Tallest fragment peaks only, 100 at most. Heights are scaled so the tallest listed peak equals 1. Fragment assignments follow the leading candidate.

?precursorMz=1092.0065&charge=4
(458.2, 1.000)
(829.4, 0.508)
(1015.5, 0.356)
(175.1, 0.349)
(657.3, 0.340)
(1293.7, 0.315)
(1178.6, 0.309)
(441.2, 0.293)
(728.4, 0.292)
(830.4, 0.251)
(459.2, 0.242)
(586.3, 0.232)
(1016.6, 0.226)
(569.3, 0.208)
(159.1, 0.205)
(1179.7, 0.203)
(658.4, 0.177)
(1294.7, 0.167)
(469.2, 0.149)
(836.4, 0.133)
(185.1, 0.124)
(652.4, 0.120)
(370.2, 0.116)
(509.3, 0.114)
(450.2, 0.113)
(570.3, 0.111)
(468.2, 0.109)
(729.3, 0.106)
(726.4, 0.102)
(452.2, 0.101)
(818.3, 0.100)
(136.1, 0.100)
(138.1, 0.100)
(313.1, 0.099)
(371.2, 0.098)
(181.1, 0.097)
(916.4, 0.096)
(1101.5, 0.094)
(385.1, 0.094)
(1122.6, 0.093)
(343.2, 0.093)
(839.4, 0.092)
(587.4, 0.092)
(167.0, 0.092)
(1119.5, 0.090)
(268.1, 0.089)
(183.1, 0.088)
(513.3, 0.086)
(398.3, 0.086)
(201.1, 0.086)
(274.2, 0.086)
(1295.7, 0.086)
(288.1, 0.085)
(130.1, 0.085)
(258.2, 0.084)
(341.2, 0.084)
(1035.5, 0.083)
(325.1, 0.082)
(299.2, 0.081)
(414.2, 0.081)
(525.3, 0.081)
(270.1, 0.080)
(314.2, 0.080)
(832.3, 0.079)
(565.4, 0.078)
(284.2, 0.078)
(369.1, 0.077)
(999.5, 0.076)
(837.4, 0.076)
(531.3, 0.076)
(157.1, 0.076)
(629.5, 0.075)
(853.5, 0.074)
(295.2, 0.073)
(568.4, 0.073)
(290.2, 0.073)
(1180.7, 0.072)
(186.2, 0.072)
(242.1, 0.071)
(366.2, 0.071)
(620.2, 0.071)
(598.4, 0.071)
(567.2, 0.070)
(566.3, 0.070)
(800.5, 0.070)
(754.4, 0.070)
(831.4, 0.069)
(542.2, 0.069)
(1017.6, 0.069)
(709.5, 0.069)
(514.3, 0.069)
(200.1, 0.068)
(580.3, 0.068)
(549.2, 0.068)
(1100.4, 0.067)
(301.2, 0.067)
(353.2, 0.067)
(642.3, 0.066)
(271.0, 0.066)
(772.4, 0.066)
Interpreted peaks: no ion series assigned
Plausible peptides: unidentified
Neutral mass: 4363.997 Da

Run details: The sample comes from Mus musculus. The mass spectrometer used for acquisition was Orbitrap Fusion Lumos. Fragment m/z values are accurate only to about 0.5.